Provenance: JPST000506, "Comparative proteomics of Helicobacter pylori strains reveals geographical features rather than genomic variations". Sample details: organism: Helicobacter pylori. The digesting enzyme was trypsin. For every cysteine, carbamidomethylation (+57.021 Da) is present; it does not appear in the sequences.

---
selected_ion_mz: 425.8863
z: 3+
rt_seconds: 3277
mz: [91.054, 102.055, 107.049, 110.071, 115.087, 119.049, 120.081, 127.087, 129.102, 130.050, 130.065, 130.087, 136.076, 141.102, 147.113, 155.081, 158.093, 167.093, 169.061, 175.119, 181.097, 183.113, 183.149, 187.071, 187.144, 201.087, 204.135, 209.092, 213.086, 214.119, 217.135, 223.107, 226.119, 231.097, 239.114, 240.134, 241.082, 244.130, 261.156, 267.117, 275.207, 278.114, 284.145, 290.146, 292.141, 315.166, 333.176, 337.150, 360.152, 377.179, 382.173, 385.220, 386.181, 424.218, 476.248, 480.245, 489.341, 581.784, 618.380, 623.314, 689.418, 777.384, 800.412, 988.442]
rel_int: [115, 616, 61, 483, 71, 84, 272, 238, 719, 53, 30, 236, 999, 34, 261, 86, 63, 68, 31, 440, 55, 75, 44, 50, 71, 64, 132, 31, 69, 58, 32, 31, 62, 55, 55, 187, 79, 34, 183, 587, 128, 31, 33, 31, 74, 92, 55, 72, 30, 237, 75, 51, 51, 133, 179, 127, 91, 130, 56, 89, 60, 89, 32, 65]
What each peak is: 175.12: y1, 290.15: y2, 377.18: y3, 476.25: y4, 623.31: y5, 777.38: y7, 581.78: y10++, 800.41: b7, 158.09: y1-NH3, 360.15: y3-NH3, 315.17: a3, 120.08: imm(F)
Best candidate: INDRGPFVSDR
Probability: 99%
Competing matches: none found
Modified residues: none
Molecular formula: C54H86N18O18
Calculated monoisotopic mass: 1274.6367 Da
Precursor error: +0.3 ppm
Intensity explained: 19%
Bond coverage: 7 of 10
Protein: Endolytic peptidoglycan transglycosylase RlpA (rlpA, O26091)
Taxon: Helicobacter pylori
Measured neutral mass: 1274.637 Da
Order not fixed by the main ion series: N2-R4, G5-P6